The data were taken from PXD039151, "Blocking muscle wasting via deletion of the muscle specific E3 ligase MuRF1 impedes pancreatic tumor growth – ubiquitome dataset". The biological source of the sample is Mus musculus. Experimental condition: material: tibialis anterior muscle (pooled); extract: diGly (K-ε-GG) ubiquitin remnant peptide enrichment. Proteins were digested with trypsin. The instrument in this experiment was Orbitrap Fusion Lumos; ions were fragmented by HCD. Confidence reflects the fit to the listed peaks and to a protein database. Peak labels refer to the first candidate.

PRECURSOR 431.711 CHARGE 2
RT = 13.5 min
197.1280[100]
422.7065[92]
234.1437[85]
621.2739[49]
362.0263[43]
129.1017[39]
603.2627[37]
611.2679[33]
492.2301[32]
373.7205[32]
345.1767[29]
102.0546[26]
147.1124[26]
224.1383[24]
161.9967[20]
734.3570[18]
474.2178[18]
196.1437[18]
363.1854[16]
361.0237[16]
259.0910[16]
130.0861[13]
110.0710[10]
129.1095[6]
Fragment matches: y1 at 147.1124, y2 at 234.1437, y3 at 363.1854, y4 at 492.2301, y5 at 621.2739, y6 at 734.3570, y1-H2O at 129.1017, y1-NH3 at 130.0861, y3-H2O at 345.1767, y4-H2O at 474.2178, y5-H2O at 603.2627, b2-H2O at 224.1383, b5-H2O at 611.2679, precursor-H2O²⁺ at 422.7065, internal EE at 259.0910, immonium E at 102.0546
First choice: QLEEESK (prob. 99%)
Modifications: none | Calculated monoisotopic mass: 861.4080 Da | Backbone bonds with an ion: 6 of 6 | Precursor neutral mass: 861.407 Da